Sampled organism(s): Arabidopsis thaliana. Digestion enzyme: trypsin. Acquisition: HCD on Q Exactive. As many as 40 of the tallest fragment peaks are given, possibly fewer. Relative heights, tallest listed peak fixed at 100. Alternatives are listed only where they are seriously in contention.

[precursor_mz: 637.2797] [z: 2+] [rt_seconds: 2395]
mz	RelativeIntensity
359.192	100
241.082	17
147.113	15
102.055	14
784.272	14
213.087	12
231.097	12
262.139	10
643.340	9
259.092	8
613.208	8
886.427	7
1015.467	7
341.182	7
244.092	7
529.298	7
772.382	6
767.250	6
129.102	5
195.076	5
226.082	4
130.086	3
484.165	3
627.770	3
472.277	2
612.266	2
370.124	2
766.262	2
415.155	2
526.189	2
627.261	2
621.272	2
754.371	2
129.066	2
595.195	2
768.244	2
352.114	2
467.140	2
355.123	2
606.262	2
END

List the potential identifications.
- EEENENGIPDK, probability 0.99

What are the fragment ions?
102.055: a1; 129.102: y1-H2O; 130.086: y1-NH3; 147.113: y1; 213.087: PD internal; 226.082: EN-H2O internal; 231.097: a2; 241.082: b2-H2O; 244.092: EN internal; 259.092: b2; 262.139: y2; 341.182: y3-H2O; 359.192: y3; 370.124: b3-H2O; 415.155: NENG internal; 472.277: y4; 484.165: b4-H2O; 529.298: y5; 613.208: b5-H2O; 643.340: y6; 754.371: y7-H2O; 772.382: y7; 784.272: b7-H2O; 886.427: y8; 1015.467: y9

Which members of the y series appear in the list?
y1, y2, y3, y4, y5, y6, y7, y8 and y9.